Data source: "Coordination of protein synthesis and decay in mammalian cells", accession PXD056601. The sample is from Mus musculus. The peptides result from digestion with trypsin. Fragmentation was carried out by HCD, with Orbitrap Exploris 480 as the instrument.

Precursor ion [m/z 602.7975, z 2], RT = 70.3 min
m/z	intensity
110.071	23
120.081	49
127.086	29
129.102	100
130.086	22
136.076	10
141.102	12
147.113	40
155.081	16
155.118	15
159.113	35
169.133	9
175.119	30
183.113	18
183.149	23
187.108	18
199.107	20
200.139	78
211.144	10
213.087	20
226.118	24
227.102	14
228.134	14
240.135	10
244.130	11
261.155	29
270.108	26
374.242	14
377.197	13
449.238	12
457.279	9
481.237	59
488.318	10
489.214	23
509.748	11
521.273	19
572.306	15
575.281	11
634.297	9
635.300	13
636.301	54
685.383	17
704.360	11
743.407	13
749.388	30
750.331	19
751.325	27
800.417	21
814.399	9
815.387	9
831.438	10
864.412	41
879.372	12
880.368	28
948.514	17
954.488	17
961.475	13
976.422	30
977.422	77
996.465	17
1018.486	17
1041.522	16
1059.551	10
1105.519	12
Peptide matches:
  VSGPDLDM(ox)NLK, very high
Chemical formula: C50H85N13O19S
Calculated mass: 1203.5805 Da
Bond coverage: 9 of 10
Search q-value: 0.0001
Source protein: AHNAK nucleoprotein (Ahnak, E9Q616)
Residues: 5077-5087
Residues the ladder does not order: N9-L10
What each peak is:
110.071	23	unassigned
120.081	49	unassigned
127.086	29	unassigned
129.102	100	y1-18
130.086	22	y1-17
136.076	10	unassigned
141.102	12	unassigned
147.113	40	y1
155.081	16	unassigned
155.118	15	unassigned
159.113	35	a2
169.133	9	unassigned
175.119	30	unassigned
183.113	18	unassigned
183.149	23	unassigned
187.108	18	b2
199.107	20	unassigned
200.139	78	unassigned
211.144	10	unassigned
213.087	20	unassigned
226.118	24	b3-18
227.102	14	unassigned
228.134	14	unassigned
240.135	10	unassigned
244.130	11	b3
261.155	29	unassigned
270.108	26	int. GPD
374.242	14	y3
377.197	13	unassigned
449.238	12	y8-64(2+)
457.279	9	y4-64
481.237	59	y8(2+)
488.318	10	unassigned
489.214	23	unassigned
509.748	11	y9(2+)
521.273	19	y4
572.306	15	y5-64
575.281	11	unassigned
634.297	9	unassigned
635.300	13	unassigned
636.301	54	y5
685.383	17	y6-64
704.360	11	unassigned
743.407	13	unassigned
749.388	30	y6
750.331	19	unassigned
751.325	27	unassigned
800.417	21	y7-64
814.399	9	unassigned
815.387	9	unassigned
831.438	10	unassigned
864.412	41	y7
879.372	12	unassigned
880.368	28	unassigned
948.514	17	unassigned
954.488	17	y9-64
961.475	13	y8
976.422	30	unassigned
977.422	77	unassigned
996.465	17	unassigned
1018.486	17	y9
1041.522	16	y10-64
1059.551	10	unassigned
1105.519	12	y10